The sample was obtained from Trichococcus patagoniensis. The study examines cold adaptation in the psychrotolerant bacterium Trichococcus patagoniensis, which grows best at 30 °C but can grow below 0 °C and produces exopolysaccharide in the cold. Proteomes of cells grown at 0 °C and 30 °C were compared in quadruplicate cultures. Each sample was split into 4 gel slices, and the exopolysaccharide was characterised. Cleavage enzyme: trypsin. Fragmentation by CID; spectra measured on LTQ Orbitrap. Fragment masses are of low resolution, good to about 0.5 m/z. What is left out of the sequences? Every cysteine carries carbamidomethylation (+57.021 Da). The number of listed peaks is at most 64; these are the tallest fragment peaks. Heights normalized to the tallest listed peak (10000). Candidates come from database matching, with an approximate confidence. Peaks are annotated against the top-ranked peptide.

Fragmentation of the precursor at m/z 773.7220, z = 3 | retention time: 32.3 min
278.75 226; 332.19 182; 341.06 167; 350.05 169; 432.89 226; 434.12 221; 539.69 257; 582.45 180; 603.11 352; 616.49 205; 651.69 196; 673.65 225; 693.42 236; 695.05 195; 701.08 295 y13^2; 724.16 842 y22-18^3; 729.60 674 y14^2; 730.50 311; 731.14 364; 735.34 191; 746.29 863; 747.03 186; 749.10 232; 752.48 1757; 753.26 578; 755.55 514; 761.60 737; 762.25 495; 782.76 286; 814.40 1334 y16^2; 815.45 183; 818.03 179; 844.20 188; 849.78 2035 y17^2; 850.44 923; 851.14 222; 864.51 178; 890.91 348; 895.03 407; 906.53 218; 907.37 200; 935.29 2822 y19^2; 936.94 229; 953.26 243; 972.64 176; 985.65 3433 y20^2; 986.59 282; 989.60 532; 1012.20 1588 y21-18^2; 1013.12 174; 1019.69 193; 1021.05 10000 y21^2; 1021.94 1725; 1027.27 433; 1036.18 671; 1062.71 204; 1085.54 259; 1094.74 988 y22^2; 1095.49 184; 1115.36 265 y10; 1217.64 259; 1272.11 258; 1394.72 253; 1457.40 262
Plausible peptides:
1. MM[Oxidation]ATGIAGIGLATDSM[Oxidation]SAVKYAK [more likely than not, 70%]
2. M[Oxidation]MATGIAGIGLATDSM[Oxidation]SAVKYAK [less likely, 30%]
Protein: Formate acetyltransferase (C8U37_10680, A0A2T5IM95)
Residues: 513-535
Precursor neutral mass: 2318.144 Da